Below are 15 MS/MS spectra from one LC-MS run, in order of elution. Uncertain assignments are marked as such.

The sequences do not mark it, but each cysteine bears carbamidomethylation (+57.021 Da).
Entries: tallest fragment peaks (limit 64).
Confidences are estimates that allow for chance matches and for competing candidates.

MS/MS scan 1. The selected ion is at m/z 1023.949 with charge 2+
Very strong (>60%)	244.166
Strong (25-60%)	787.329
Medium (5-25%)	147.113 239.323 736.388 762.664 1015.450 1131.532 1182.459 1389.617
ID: EVEHYEEHEEYVTEPK - fairly confident, 90%
Theoretical neutral mass: 2045.8854 Da | Bond coverage: 6 of 15 | Protein match: Titin (Ttn, A2ASS6) | Residues: 10649-10664 | Taxon: Mus musculus | Precursor neutral mass: 2045.883 Da | Order taken from the database: E1-Y5, H8-E10, Y11-E14
Identified fragments: 147.113: y1; 244.166: y2; 736.388: y6; 787.329: b6; 1131.532: y9; 1389.617: y11

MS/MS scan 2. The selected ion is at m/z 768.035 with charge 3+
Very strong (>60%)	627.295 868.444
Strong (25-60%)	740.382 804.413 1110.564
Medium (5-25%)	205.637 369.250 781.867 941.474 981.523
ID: KKM[Oxidation]EGDLNEMEIQLNHSNR - tentative, 60% / KKMEGDLNEM[Oxidation]EIQLNHSNR - doubtful, 25%
Precursor neutral mass: 2301.083 Da
Identified fragments under the best match: 627.295: y5; 740.382: y6; 781.867: b13^2+; 868.444: y7; 981.523: y8; 1110.564: y9

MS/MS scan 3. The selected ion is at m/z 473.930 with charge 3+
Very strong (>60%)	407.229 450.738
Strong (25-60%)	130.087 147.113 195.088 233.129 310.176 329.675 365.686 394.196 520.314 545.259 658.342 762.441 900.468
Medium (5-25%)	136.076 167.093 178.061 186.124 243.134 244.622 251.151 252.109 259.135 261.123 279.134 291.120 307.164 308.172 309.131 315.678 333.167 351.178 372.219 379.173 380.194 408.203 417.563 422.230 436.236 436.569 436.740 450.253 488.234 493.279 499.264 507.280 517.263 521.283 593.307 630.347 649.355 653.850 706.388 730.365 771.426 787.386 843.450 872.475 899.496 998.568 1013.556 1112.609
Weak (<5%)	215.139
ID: IGHNVHLELPYK - confident, 99%
Theoretical neutral mass: 1418.7670 Da | Bond coverage: 10 of 11 | Protein match: Titin (Ttn, A2ASS6) | Residues: 29366-29377 | Taxon: Mus musculus | Precursor neutral mass: 1418.768 Da | Order taken from the database: G2-H3
Identified fragments: 130.087: y1-NH3; 136.076: immonium Y; 147.113: y1; 167.093: GH-CO internal; 195.088: GH internal; 215.139: LE-CO internal; 233.129: PY-CO internal; 243.134: LE internal; 251.151: HL internal; 252.109: HN internal; 261.123: PY internal; 308.172: b3; 309.131: GHN internal; 310.176: y2; 329.675: b6^2+; 351.178: HNV internal; 380.194: HLE internal; 407.229: y3; 408.203: GHNV internal; 436.236: y11^3+; 436.569: y11^3+ M+1; 450.253: y7^2+; 450.738: b8^2+; 488.234: HNVH internal; 493.279: HLEL internal; 507.280: b9^2+; 520.314: y4; 521.283: b5; 630.347: a6; 649.355: y5; 653.850: y11^2+; 658.342: b6; 762.441: y6; 771.426: b7; 872.475: a8; 899.496: y7; 900.468: b8; 998.568: y8; 1013.556: b9; 1112.609: y9

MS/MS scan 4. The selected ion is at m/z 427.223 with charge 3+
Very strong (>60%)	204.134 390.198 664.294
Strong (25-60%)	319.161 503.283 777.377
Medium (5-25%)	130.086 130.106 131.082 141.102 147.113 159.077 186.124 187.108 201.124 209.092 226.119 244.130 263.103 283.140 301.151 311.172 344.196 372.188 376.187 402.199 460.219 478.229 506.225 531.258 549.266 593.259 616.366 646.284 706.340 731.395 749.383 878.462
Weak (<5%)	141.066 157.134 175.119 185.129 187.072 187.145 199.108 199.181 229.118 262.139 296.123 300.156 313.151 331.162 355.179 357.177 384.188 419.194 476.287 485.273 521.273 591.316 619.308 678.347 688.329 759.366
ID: ASDKFDIIADGK - confident, 99%
Theoretical neutral mass: 1278.6456 Da | Bond coverage: 9 of 11 | Protein match: Titin (Ttn, A2ASS6) | Residues: 13315-13326 | Taxon: Mus musculus | Precursor neutral mass: 1278.647 Da | Order taken from the database: A1-S2, D3-K4
Identified fragments: 130.086: y1-NH3; 131.082: a2; 141.066: b2-H2O; 147.113: y1; 157.134: IA-CO internal; 159.077: b2; 185.129: IA internal; 186.124: y2-H2O; 187.072: AD internal; 187.108: y2-NH3; 201.124: DI-CO internal; 204.134: y2; 229.118: DI internal; 244.130: DK internal; 263.103: FD internal; 300.156: IAD internal; 301.151: y3-H2O; 313.151: SDK-H2O internal; 319.161: y3; 331.162: SDK internal; 357.177: IADG internal; 372.188: y4-H2O; 376.187: FDI internal; 384.188: b4-H2O; 390.198: y4; 402.199: b4; 478.229: SDKF internal; 485.273: y5-H2O; 503.283: y5; 506.225: DKFD internal; 521.273: a5; 531.258: b5-H2O; 549.266: b5; 616.366: y6; 646.284: b6-H2O; 664.294: b6; 731.395: y7; 749.383: a7; 759.366: b7-H2O; 777.377: b7; 878.462: y8

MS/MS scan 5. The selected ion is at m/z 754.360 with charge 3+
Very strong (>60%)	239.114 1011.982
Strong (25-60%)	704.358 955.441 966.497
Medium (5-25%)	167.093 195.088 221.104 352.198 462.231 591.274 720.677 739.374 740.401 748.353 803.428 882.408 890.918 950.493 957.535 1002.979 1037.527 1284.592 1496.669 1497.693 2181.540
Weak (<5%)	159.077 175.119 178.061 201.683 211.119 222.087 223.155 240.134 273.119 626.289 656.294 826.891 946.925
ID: THIEQRPDCSSFVIESAER - confident, 99%
Theoretical neutral mass: 2260.0542 Da | Bond coverage: 14 of 18 | Protein match: Myosin-binding protein C, fast-type (Mybpc2, Q5XKE0) | Residues: 587-605 | Taxon: Mus musculus | Precursor neutral mass: 2260.058 Da | Order taken from the database: P7-D8, C9-S10, S16-E18
Identified fragments: 159.077: SA internal; 175.119: y1; 211.119: a2; 221.104: b2-H2O; 239.114: b2; 352.198: b3; 462.231: y4; 591.274: y5; 656.294: b11^2+; 704.358: y6; 720.677: y18^3+; 748.353: precursor-H2O^3+; 803.428: y7; 826.891: y14^2+; 882.408: y15-NH3^2+; 890.918: y15^2+; 946.925: y16-NH3^2+; 950.493: y8; 955.441: y16^2+; 1002.979: y17-H2O^2+; 1011.982: y17^2+; 1037.527: y9; 1284.592: y11; 1496.669: y13

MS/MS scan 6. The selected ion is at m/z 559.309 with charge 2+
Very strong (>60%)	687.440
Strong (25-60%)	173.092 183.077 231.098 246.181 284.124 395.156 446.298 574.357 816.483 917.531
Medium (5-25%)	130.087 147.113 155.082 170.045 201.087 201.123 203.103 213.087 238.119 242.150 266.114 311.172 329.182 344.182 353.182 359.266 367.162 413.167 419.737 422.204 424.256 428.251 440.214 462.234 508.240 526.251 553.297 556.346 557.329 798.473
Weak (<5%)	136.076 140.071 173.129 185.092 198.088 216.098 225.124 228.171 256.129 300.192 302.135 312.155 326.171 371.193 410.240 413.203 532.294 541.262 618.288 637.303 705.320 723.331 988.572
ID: EATELQSIVK - confident, 99%
Theoretical neutral mass: 1116.6027 Da | Bond coverage: 9 of 9 | Precursor neutral mass: 1116.603 Da | Order taken from the database: none
Identified fragments: 130.087: y1-NH3; 147.113: y1; 173.092: a2; 173.129: SI-CO internal; 183.077: b2-H2O; 198.088: QS-H2O internal; 201.087: b2; 201.123: SI internal; 203.103: TE-CO internal; 213.087: TE-H2O internal; 216.098: QS internal; 228.171: y2-H2O; 231.098: TE internal; 242.150: LQ internal; 246.181: y2; 284.124: b3-H2O; 300.192: SIV internal; 302.135: b3; 311.172: LQS-H2O internal; 326.171: TEL-H2O internal; 329.182: LQS internal; 344.182: TEL internal; 353.182: ELQ-H2O internal; 359.266: y3; 371.193: ELQ internal; 413.167: b4-H2O; 428.251: QSIV internal; 446.298: y4; 526.251: b5-H2O; 556.346: y5-H2O; 557.329: y5-NH3; 574.357: y5; 687.440: y6; 798.473: y7-H2O; 816.483: y7; 917.531: y8; 988.572: y9

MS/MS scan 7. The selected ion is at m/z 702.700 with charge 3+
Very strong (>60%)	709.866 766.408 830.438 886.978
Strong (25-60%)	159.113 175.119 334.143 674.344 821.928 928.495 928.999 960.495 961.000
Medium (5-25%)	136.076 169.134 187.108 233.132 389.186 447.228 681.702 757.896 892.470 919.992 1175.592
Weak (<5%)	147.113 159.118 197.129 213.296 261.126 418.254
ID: SVM[Oxidation]LQIAATELEKEESRR - confident, 99%
Theoretical neutral mass: 2105.0787 Da | Bond coverage: 10 of 17 | Protein match: Troponin I, fast skeletal muscle (Tnni2, P13412) | Residues: 20-37 | Taxon: Mus musculus | Precursor neutral mass: 2105.078 Da | Order taken from the database: S1-V2, E10-E15, S16-R17
Identified fragments: 159.113: a2; 175.119: y1; 187.108: b2; 233.132: M[Oxidation]L-CO internal; 261.126: M[Oxidation]L internal; 334.143: b3; 389.186: M[Oxidation]LQ internal; 418.254: y3; 447.228: b4; 674.344: y11^2+; 709.866: y12^2+; 757.896: y13-NH3^2+; 766.408: y13^2+; 821.928: y14-NH3^2+; 830.438: b8; 886.978: y15^2+; 928.495: y16-CH4SO^2+; 928.999: y16-CH4SO^2+ M+1; 960.495: y16^2+; 961.000: y16^2+ M+1; 1175.592: y9

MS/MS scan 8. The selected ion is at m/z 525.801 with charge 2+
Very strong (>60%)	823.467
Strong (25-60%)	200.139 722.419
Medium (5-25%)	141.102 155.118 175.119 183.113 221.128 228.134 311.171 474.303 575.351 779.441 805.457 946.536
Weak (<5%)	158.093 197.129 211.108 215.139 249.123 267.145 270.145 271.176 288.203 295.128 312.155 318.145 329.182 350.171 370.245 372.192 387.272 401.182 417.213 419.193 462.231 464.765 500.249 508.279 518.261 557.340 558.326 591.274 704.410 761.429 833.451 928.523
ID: NITFTSVIR - confident, 99%
Theoretical neutral mass: 1049.5869 Da | Bond coverage: 7 of 8 | Protein match: Titin (Ttn, A2ASS6) | Residues: 6797-6805 | Taxon: Mus musculus | Precursor neutral mass: 1049.587 Da | Order taken from the database: N1-I2
Identified fragments: 158.093: y1-NH3; 175.119: y1; 197.129: IT-H2O internal; 200.139: a2; 211.108: b2-NH3; 215.139: IT internal; 221.128: TF-CO internal; 228.134: b2; 249.123: TF internal; 271.176: y2-NH3; 288.203: y2; 311.171: b3-H2O; 312.155: b3-NH3; 329.182: b3; 350.171: TFT internal; 370.245: y3-NH3; 387.272: y3; 474.303: y4; 557.340: y5-H2O; 558.326: y5-NH3; 575.351: y5; 704.410: y6-H2O; 722.419: y6; 805.457: y7-H2O; 823.467: y7

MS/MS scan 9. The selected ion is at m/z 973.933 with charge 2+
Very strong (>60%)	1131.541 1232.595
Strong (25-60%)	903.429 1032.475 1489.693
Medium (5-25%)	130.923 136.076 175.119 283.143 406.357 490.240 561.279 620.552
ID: YFM[Oxidation]EQTVEDNLAWER - confident, 99%
Theoretical neutral mass: 1945.8516 Da | Bond coverage: 8 of 14 | Protein match: Myomesin 2 (Myom2, Q14BI5) | Residues: 129-143 | Taxon: Mus musculus | Precursor neutral mass: 1945.851 Da | Order taken from the database: Y1-M3, E4-Q5, D9-L11, W13-E14
Identified fragments: 136.076: immonium Y; 175.119: y1; 283.143: a2; 490.240: y3; 561.279: y4; 903.429: y7; 1032.475: y8; 1131.541: y9; 1232.595: y10; 1489.693: y12

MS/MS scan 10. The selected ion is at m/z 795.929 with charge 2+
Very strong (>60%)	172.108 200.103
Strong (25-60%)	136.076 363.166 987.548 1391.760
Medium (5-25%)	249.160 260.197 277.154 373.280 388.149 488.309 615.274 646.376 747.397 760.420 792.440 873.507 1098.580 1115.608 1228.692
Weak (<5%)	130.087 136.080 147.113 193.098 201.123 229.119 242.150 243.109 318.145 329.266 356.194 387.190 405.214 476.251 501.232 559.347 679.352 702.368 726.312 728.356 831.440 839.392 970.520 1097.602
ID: not identified
Precursor neutral mass: 1589.843 Da

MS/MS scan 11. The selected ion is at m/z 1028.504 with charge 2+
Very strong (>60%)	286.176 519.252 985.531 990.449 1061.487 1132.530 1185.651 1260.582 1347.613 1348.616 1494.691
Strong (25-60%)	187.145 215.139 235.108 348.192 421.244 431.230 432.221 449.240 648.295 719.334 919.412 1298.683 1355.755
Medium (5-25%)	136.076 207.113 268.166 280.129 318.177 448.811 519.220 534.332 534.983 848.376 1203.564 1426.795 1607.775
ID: TLAYLFSGAAAAAEAESGGGGGK - confident, 99%
Theoretical neutral mass: 2054.9909 Da | Bond coverage: 17 of 22 | Protein match: Myosin-1 (Myh1, Q5SX40) | Residues: 619-641 | Taxon: Mus musculus | Precursor neutral mass: 2054.993 Da | Order taken from the database: T1-L2, G20-K23
Identified fragments: 136.076: immonium Y; 187.145: a2; 207.113: AY-CO internal; 215.139: b2; 235.108: AY internal; 268.166: b3-H2O; 286.176: b3; 318.177: y4; 348.192: LAY internal; 421.244: a4; 431.230: b4-H2O; 432.221: y6; 449.240: b4; 519.252: y7; 648.295: y8; 719.334: y9; 848.376: y10; 919.412: y11; 990.449: y12; 1061.487: y13; 1132.530: y14; 1203.564: y15; 1260.582: y16; 1347.613: y17; 1348.616: y17 M+1; 1494.691: y18; 1607.775: y19

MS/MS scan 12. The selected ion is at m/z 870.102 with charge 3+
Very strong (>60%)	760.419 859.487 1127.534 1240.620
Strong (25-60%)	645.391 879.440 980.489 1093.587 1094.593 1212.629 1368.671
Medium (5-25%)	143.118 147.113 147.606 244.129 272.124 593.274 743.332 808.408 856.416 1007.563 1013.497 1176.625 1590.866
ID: DGVLLRDDENLQM[Oxidation]SFVDNVATLK - fairly confident, 90%
Theoretical neutral mass: 2607.2850 Da | Bond coverage: 10 of 22 | Protein match: Titin (Ttn, A2ASS6) | Residues: 7099-7121 | Taxon: Mus musculus | Precursor neutral mass: 2607.284 Da | Order taken from the database: D1-V3, L4-E9, S14-F15, N18-L22
Identified fragments: 147.113: y1; 244.129: a3; 272.124: b3; 645.391: y6; 760.419: y7; 859.487: y8; 1013.497: b9; 1093.587: y10; 1094.593: y10 M+1; 1127.534: b10; 1176.625: y11-CH4SO; 1212.629: a11; 1240.620: b11; 1368.671: b12

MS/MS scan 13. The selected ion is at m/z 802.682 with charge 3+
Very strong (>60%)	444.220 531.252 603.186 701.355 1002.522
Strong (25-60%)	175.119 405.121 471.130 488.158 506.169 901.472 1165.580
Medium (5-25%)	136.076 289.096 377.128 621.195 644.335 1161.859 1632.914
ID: CNFTDVSECQYTVTGLSPGDR - fairly confident, 90%
Theoretical neutral mass: 2405.0264 Da | Bond coverage: 8 of 20 | Protein match: Titin (Ttn, A2ASS6) | Residues: 29692-29712 | Taxon: Mus musculus | Precursor neutral mass: 2405.024 Da | Order taken from the database: C1-Q10, V13-T14, P18-D20
Identified fragments: 136.076: immonium Y; 175.119: y1; 289.096: CQ internal; 405.121: b3-NH3; 444.220: y4; 506.169: b4-NH3; 531.252: y5; 621.195: b5-NH3; 644.335: y6; 701.355: y7; 901.472: y9; 1002.522: y10; 1165.580: y11

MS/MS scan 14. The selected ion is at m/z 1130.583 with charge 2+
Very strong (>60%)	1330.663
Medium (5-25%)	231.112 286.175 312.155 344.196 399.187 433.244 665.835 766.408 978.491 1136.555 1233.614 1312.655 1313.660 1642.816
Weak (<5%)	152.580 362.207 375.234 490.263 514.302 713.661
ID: FTLAVSPVDPPGTPDYIDVTR - fairly confident, 90%
Theoretical neutral mass: 2259.1423 Da | Bond coverage: 9 of 20 | Protein match: Titin (Ttn, A2ASS6) | Residues: 29637-29657 | Taxon: Mus musculus | Precursor neutral mass: 2259.151 Da | Order taken from the database: F1-L3, V5-D9, G12-T13, P14-D15, Y16-I17, V19-R21
Identified fragments: 231.112: b2-H2O; 286.175: TLA internal; 312.155: PVD internal; 344.196: b3-H2O; 362.207: b3; 375.234: y3; 399.187: SPVD internal; 433.244: b4; 490.263: y4; 514.302: b5-H2O; 665.835: y12^2+; 766.408: y6; 978.491: y8; 1136.555: y10; 1233.614: y11; 1312.655: y12-H2O; 1313.660: y12-H2O M+1; 1330.663: y12

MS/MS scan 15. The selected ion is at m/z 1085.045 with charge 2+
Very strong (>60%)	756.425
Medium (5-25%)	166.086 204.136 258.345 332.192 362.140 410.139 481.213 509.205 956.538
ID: VM[Oxidation]DFVTDLEFTVPDLVQGK - fairly confident, 90%
Theoretical neutral mass: 2168.0711 Da | Bond coverage: 6 of 18 | Protein match: Titin (Ttn, A2ASS6) | Residues: 15326-15344 | Taxon: Mus musculus | Precursor neutral mass: 2168.075 Da | Order taken from the database: V1-D3, V5-F10, T11-V12, P13-V16, G18-K19
Identified fragments: 204.136: y2; 332.192: y3; 362.140: b3; 410.139: M[Oxidation]DF internal; 481.213: a4; 509.205: b4; 756.425: y7; 956.538: y9

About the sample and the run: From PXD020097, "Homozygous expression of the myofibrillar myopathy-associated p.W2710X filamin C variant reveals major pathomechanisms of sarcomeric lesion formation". Derived from Mus musculus. Conditions of this sample: material: soleus muscle fiber sarcoplasm, laser-microdissected; extract: tryptic digest. Digestion was done with trypsin. MS instrument: Q Exactive.